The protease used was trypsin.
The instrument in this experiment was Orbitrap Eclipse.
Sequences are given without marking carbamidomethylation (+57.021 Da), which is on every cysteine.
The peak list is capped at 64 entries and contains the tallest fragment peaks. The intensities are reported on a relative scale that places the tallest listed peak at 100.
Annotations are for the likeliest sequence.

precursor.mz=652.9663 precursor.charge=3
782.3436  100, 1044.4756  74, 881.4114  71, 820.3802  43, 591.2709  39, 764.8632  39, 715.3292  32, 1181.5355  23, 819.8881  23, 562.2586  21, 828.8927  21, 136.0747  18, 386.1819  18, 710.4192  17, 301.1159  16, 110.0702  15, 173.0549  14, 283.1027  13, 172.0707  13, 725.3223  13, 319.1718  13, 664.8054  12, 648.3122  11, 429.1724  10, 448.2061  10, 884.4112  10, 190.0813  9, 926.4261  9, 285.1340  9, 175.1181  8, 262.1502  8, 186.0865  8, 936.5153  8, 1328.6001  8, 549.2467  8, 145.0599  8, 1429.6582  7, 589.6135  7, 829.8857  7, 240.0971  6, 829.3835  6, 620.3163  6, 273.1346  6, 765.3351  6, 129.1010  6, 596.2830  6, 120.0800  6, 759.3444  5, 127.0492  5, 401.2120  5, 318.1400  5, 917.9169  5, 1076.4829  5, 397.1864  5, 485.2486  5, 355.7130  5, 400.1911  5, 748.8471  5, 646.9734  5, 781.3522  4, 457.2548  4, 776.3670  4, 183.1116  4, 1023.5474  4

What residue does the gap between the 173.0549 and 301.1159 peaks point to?
A difference of 128.0610 is observed; it matches glutamine (Q), residue mass 128.0586.

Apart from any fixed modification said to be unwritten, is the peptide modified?
None.

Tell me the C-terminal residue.
R, that is, arginine.

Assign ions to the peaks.
110.07 -> immonium H; 120.08 -> immonium F; 136.07 -> immonium Y; 145.06 -> a2; 173.05 -> b2; 175.12 -> y1; 186.09 -> int GQ; 283.10 -> b3-H2O; 285.13 -> int FH; 301.12 -> b3; 319.17 -> y3; 386.18 -> int TFH; 429.17 -> b4; 485.25 -> int VTFH; 549.25 -> int TFHY; 562.26 -> y5; 591.27 -> y10++; 664.81 -> y11++; 715.33 -> y12++; 725.32 -> y6; 764.86 -> y13++; 782.34 -> y7; 819.89 -> y14-H2O++; 820.38 -> y14-NH3++; 828.89 -> y14++; 881.41 -> y8; 884.41 -> y15-NH3++; 1044.48 -> y9; 1076.48 -> b9; 1181.54 -> y10; 1328.60 -> y11; 1429.66 -> y12

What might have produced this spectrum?
DGQQVTFHYVGYNESGR, 0.99

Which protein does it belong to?
peptidylprolyl isomerase (KIW84_046351, A0A9D4XLM0, Pisum sativum), residues 150 to 166.

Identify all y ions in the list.
y1, y3, y5, y6, y7, y8, y9, y10, y11, y12, y13 and y14.

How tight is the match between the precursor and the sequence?
The calculated m/z comes out at 652.9660, for an error of +0.4 ppm.

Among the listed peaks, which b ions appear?
b2, b3, b4 and b9.